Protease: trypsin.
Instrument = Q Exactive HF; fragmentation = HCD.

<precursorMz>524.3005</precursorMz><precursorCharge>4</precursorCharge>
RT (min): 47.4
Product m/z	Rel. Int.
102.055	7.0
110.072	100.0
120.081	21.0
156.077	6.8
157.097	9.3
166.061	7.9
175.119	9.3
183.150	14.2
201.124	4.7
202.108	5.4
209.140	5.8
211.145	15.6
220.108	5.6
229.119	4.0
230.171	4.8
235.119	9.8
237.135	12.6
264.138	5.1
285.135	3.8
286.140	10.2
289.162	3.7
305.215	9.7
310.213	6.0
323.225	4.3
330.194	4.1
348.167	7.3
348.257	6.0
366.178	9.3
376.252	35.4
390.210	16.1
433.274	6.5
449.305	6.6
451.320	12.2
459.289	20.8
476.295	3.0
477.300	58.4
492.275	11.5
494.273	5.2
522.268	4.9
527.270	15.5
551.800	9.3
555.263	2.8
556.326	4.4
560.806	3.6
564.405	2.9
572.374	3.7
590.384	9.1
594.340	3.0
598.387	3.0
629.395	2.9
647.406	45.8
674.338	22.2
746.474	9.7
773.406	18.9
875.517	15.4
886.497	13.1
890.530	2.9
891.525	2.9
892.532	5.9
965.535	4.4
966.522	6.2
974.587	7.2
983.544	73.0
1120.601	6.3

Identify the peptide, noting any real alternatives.
[TMTpro]-ATLGVEVHPLVFHTNR
Est. probability: 0.99

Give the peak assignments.
102.06 → imm. E
110.07 → imm. H
120.08 → imm. F
157.10 → int GV
175.12 → y(1)
183.15 → int PL-CO
201.12 → int VE-CO
209.14 → int VH-CO
211.15 → int PL
229.12 → int VE
235.12 → int HP
237.14 → int VH
264.14 → y(4)++
285.14 → int FH
286.14 → int GVE
289.16 → y(2)
305.22 → cleaved tag
310.21 → int PLV
348.17 → int EVH-H2O
348.26 → a(1)
366.18 → int EVH
376.25 → b(1)
390.21 → y(3)
449.31 → a(2)
459.29 → b(2)-H2O
477.30 → b(2)
492.28 → y(8)++
527.27 → y(4)
551.80 → y(9)-H2O++
556.33 → b(8)++
560.81 → y(9)++
572.37 → b(3)-H2O
590.38 → b(3)
594.34 → int PLVFH
629.40 → b(4)-H2O
647.41 → b(4)
674.34 → y(5)
746.47 → b(5)
773.41 → y(6)
875.52 → b(6)
886.50 → y(7)
965.54 → y(8)-H2O
966.52 → y(8)-NH3
974.59 → b(7)
983.54 → y(8)
1120.60 → y(9)

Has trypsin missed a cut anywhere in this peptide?
No, none.